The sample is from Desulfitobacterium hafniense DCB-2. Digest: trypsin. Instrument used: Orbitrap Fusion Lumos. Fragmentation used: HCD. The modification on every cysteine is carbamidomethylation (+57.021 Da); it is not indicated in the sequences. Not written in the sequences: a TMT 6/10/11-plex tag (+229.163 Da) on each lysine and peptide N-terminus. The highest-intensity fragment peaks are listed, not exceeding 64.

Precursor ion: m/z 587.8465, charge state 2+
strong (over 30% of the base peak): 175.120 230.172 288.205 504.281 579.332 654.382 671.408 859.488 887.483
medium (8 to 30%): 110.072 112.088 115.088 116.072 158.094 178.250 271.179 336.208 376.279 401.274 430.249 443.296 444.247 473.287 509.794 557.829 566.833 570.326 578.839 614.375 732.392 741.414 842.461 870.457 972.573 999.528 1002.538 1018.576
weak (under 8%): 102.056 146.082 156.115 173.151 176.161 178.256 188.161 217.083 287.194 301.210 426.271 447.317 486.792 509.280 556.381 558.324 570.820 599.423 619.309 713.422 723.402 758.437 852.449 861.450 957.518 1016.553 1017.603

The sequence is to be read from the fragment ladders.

The precursor m/z of 587.8465 at charge 2+ translates to a neutral mass of 1173.678 Da.

Reading the y ions from the C-terminus, with water plus a proton (19.018) as the start:
y1 175.120: +156.102 = R
y2 288.205: +113.085 = L/I
y4 504.281: +216.076 = a gap that could be D + T, or E + S
y5 619.309: +115.028 = D
y6 732.392: +113.083 = L/I
Intact peptide (MH+) less the final y ion: 442.29 = a gap that could be G + R, or N + V, after taking off the terminal +229.16

We read the b series from the N-terminus, starting from a proton (1.007):
b1 287.194: +286.187 = G with the terminal +229.16
b2 443.296: +156.102 = R
b3 556.381: +113.085 = L/I
b4 671.408: +115.027 = D
b5 758.437: +87.029 = S
b6 887.483: +129.046 = E
MH+ - H2O - last b ion: 269.19 = a gap that could be L/I + R

Sequence matched: GRLDSELR (theoretical mass 1173.667 Da). Telling L from I takes more than these masses.

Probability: 0.99
Peak annotations: 102.056 [Imm-E] | 112.088 [Imm-R-NH3] | 158.094 [y(1)-NH3] | 175.120 [y(1)] | 217.083 [int(SE)] | 230.172 [cleaved tag] | 271.179 [y(2)-NH3] | 287.194 [b(1)] | 288.205 [y(2)] | 336.208 [b(4)++] | 426.271 [b(2)-NH3] | 443.296 [b(2)] | 444.247 [b(6)++] | 504.281 [y(4)] | 556.381 [b(3)] | 578.839 [parent-H2O++] | 579.332 [parent-NH3++] | 619.309 [y(5)] | 654.382 [b(4)-NH3] | 671.408 [b(4)] | 732.392 [y(6)] | 741.414 [b(5)-NH3] | 758.437 [b(5)] | 859.488 [a(6)] | 870.457 [b(6)-NH3] | 887.483 [b(6)]